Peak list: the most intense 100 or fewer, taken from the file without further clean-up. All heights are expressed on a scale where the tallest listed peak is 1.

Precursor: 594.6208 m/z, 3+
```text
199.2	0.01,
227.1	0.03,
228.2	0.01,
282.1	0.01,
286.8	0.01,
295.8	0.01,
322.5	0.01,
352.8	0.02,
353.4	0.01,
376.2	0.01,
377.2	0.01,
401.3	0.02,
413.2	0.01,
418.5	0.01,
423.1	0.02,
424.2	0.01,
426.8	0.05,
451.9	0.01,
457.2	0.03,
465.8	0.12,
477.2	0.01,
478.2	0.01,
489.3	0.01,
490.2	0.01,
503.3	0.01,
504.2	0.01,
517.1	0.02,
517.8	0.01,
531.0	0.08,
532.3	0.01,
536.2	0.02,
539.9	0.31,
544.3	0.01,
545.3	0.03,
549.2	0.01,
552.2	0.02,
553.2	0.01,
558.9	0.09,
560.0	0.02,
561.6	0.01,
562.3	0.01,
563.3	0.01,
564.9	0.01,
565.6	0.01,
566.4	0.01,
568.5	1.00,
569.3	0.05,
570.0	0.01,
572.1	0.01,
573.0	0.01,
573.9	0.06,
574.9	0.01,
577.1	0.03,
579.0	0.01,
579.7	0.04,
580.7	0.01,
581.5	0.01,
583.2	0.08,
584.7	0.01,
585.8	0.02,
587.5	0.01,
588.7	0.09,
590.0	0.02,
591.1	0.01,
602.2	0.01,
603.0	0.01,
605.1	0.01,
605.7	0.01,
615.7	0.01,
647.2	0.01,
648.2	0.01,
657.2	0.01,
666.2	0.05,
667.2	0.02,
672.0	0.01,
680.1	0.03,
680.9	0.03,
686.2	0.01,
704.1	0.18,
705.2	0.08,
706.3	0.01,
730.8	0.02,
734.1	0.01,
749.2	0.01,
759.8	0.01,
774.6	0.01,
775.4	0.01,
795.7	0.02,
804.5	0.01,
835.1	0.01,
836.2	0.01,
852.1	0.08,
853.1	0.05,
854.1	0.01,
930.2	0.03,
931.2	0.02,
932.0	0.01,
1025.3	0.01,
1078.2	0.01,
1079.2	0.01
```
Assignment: [TMT6plex]-C[Carbamidomethyl]SLNPEWNETFR (99%)
Formula: C75[13C]4H117N20[15N]O24S | Theoretical neutral mass: 1780.8406 Da | Cleavages seen: 5 of 11 | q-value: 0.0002 | Protein: Protein kinase C beta type (Prkcb, P68404) | Precursor neutral mass: 1780.841 Da | Residues whose order the peaks leave open: C1-L3, P5-E6, N8-E9, T10-R12
Explained peaks:
423.1,y3
666.2,y5
852.1,y6
426.8,y6++
539.9,y8++
590.0,b3
704.1,b4
930.2,b6
465.8,b6++
558.9,b7++
680.1,b9++
531.0,y8-NH3++ or y8-H2O++
588.7,parent-H2O+++
591.1,b3 isotope
667.2,y5 isotope
705.2,b4 isotope
853.1,y6 isotope
931.2,b6 isotope

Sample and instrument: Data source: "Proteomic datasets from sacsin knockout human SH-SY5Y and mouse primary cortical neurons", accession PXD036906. The sample material stems from Mus musculus. Proteolytic enzyme: trypsin. Method used for fragmentation: CID. Low-resolution MS/MS; allow 0.5 m/z on fragment masses.